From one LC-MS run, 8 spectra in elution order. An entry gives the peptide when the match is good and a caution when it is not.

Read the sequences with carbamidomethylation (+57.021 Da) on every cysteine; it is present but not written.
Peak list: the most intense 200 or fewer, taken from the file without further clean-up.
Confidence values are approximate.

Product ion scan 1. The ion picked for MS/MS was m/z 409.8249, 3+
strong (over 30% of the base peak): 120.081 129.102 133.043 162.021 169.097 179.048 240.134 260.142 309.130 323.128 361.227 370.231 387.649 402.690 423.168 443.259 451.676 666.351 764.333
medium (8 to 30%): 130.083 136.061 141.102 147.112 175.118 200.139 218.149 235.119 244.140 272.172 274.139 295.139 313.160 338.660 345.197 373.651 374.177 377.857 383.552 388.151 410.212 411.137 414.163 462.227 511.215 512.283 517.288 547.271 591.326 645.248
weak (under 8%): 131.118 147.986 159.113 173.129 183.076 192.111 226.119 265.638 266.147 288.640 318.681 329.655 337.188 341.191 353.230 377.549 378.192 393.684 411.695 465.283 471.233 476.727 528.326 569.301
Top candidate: SRS[Phospho]PHEAGFC - 90%; or S[Phospho]RSPHEAGFC - 5%
Too few site-determining ions to place the modification firmly.
Mods: phosphorylation on S3; Matched intensity: 40%; Protein: RNA-binding protein 12 (RBM12, Q9NTZ6)
Fragment ions for the first candidate: F immonium = 120.08, C(cam) immonium = 133.04, y1+ = 179.05, b2+ = 244.14, b5-H3PO4++ = 274.14, b3-H3PO4+ = 313.16, b5++ = 323.13, b6-H3PO4++ = 338.66, b7-H3PO4++ = 374.18, b6++ = 387.65, b6++ isotope = 388.15, b8-H3PO4++ = 402.69, b7-H2O++ = 414.16, b7++ = 423.17, b8++ = 451.68, b5-H3PO4+ = 547.27, b5+ = 645.25

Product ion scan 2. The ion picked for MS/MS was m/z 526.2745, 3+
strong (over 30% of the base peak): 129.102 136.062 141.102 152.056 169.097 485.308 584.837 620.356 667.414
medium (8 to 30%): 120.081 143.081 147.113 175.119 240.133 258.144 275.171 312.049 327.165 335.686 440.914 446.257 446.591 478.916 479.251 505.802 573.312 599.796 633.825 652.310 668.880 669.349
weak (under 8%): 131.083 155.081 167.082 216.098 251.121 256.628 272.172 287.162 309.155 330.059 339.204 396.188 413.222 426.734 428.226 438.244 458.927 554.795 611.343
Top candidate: AAPASASQKLS[Phospho]PLQK - 99%
Mods: phosphorylation on S11; Matched intensity: 49%; Protein: Kinesin-like protein KIF22 (KIF22, Q14807)
Fragment ions: y1-H2O+ = 129.10, b2+ = 143.08, y1+ = 147.11, b3+ = 240.13, y2-NH3+ = 258.14, y2+ = 275.17, internal APAS = 327.17, internal PLQ = 339.20, y7-H2O++ = 438.24, y13+++ = 478.92, y13+++ isotope = 479.25, y4+ = 485.31, y9-H3PO4++ = 505.80, y9++ = 554.80, y11-H3PO4++ = 584.84, y12-H3PO4++ = 620.36, y11++ = 633.83, y5+ = 652.31, y6-H3PO4+ = 667.41, y13-H3PO4++ = 668.88, y12++ = 669.35

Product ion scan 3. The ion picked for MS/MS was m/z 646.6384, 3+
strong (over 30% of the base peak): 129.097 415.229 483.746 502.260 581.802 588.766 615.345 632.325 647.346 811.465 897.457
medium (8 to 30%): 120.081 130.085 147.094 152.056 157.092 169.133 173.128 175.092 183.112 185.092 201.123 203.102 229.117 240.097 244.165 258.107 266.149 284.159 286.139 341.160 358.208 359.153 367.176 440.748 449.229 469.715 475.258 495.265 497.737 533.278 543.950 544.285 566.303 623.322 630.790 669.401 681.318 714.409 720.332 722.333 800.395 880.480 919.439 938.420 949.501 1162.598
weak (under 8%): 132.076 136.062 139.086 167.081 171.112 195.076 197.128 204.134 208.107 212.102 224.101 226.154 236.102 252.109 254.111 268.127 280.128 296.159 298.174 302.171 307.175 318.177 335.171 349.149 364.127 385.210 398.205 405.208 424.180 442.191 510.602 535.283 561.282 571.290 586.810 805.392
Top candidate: SSTTTVTPVS[Phospho]PSFAHNPK - 99%
Mods: phosphorylation on S10; Matched intensity: 39%; Protein: Insulin receptor substrate 2 (IRS2, Q9Y4H2)
Fragment ions: F immonium = 120.08, y1-NH3+ = 130.09, y2-H2O+ = 226.15, y2+ = 244.17, b3-H2O+ = 258.11, internal TTV-H2O = 284.16, internal VTP = 298.17, internal TTV = 302.17, y3+ = 358.21, b4-H2O+ = 359.15, internal PVS[Phospho] = 364.13, y8++ = 449.23, y9-H3PO4++ = 483.75, y4+ = 495.27, y10-H3PO4++ = 533.28, y5+ = 566.30, y11-H3PO4++ = 581.80, y11++ = 630.79, y12-H3PO4++ = 632.33, y12++ = 681.32, y13-NH3++ = 722.33, y7+ = 800.40, y8+ = 897.46, y11-H3PO4+ = 1162.60

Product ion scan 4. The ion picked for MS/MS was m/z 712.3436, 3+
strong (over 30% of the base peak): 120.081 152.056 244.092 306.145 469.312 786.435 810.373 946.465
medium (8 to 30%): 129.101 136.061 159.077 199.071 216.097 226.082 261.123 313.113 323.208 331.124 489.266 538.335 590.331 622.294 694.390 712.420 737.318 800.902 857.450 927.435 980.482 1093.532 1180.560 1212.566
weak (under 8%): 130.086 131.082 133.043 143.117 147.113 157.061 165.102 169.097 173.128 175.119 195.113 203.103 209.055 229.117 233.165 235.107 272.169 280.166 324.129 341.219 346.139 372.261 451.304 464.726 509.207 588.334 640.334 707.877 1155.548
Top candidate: TGFLGEHGQLDGLSSS[Phospho]PPKK - 95%
Mods: phosphorylation on S16; Matched intensity: 41%; Protein: UBX domain-containing protein 7 (UBXN7, O94888)
Fragment ions: F immonium = 120.08, y1-H2O+ = 129.10, y1-NH3+ = 130.09, a2+ = 131.08, y1+ = 147.11, b2+ = 159.08, b3+ = 306.15, internal PPK = 323.21, internal GEH = 324.13, y3+ = 372.26, y4-H2O+ = 451.30, y4+ = 469.31, y5-H3PO4+ = 538.34, y7+ = 810.37, b9+ = 927.44, y9+ = 980.48, b11+ = 1155.55, b12+ = 1212.57

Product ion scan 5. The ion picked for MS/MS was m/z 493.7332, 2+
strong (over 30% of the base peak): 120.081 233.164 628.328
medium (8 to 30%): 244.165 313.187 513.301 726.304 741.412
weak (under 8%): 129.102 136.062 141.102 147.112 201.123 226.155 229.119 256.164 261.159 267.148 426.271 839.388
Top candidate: FLDSIS[Phospho]PK - 98%
Mods: phosphorylation on S6; Matched intensity: 98%; Protein: Zinc finger protein 800 (ZNF800, Q2TB10)
Fragment ions: F immonium = 120.08, y1-H2O+ = 129.10, y1+ = 147.11, internal SI = 201.12, y2-H2O+ = 226.16, internal LD = 229.12, a2+ = 233.16, y2+ = 244.17, b2+ = 261.16, y3-H3PO4+ = 313.19, y4-H3PO4+ = 426.27, y5-H3PO4+ = 513.30, y6-H3PO4+ = 628.33, y6+ = 726.30, y7-H3PO4+ = 741.41, y7+ = 839.39

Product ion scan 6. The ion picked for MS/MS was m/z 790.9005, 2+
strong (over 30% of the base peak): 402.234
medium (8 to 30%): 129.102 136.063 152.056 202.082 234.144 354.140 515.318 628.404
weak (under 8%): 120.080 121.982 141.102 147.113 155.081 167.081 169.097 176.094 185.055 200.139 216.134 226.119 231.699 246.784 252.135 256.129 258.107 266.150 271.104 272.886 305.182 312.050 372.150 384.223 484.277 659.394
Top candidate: SNS[Phospho]TIQEILIPASK - 60%; or SNST[Phospho]IQEILIPASK - 40%
Too few site-determining ions to place the modification firmly.
Protein: Far upstream element-binding protein 3 (FUBP3, Q96I24)
Fragment ions for the first candidate: y1-H2O+ = 129.10, internal PA-CO = 141.10, y1+ = 147.11, internal PA = 169.10, b2-NH3+ = 185.06, b2+ = 202.08, y2-H2O+ = 216.13, y2+ = 234.14, internal PAS = 256.13, internal QE = 258.11, b3-H3PO4+ = 271.10, y3+ = 305.18, b4-H3PO4+ = 372.15, y4-H2O+ = 384.22, y4+ = 402.23, internal IQEI = 484.28, y5+ = 515.32, y6+ = 628.40

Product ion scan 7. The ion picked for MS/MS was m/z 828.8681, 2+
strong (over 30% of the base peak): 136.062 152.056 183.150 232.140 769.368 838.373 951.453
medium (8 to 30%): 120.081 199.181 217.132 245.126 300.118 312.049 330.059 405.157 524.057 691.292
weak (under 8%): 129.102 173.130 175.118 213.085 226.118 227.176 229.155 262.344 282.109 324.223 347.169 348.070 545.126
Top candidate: SDPFCVLFTENN[Deamidated]GR - 98%
Mods: deamidation on N12; Matched intensity: 34%; Protein: Copine-2 (CPNE2, Q96FN4)
Fragment ions: F immonium = 120.08, y1+ = 175.12, y2+ = 232.14, b3-H2O+ = 282.11, b3+ = 300.12, y3+ = 347.17, internal PFC = 405.16, y6+ = 691.29, y7+ = 838.37, y8+ = 951.45

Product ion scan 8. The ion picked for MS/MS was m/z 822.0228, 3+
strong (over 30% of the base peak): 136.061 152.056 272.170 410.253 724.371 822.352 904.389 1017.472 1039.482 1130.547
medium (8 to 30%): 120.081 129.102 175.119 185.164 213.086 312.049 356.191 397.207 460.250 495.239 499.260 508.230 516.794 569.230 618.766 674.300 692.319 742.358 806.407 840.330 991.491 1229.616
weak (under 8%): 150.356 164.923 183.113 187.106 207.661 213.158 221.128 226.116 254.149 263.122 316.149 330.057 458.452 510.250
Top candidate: GRLT[Phospho]PSPDIIVLS[Phospho]DNEASS[Phospho]PR - 80%; or GRLT[Phospho]PSPDIIVLS[Phospho]DNEAS[Phospho]SPR - 15%
Too few site-determining ions to place the modification firmly.
Protein: Transcriptional repressor p66-beta (GATAD2B, Q8WXI9)
Fragment ions for the first candidate: y1+ = 175.12, internal IV-CO = 185.16, internal PD = 213.09, internal IV = 213.16, y2+ = 272.17, b4-H3PO4+ = 410.25, b9-H3PO4++ = 460.25, y5-H3PO4+ = 499.26, b4+ = 508.23, internal PSPDI = 510.25, b10-H3PO4++ = 516.79, y10-H3PO4++ = 569.23, y11-H3PO4++ = 618.77, b6-H2O+ = 674.30, b6+ = 692.32, y7-H3PO4+ = 742.36, b8-H3PO4+ = 806.41, y7+ = 840.33, b8+ = 904.39, b9+ = 1017.47, b10+ = 1130.55, b11+ = 1229.62

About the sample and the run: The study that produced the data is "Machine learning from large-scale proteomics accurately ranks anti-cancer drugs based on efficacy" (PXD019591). Organism: Homo sapiens. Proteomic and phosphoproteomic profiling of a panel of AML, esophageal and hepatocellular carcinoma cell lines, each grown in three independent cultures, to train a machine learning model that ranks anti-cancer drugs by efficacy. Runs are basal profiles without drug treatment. Experimental condition: material: cancer cell line. Proteins were cut into peptides with trypsin. Which instrument? Q Exactive Plus.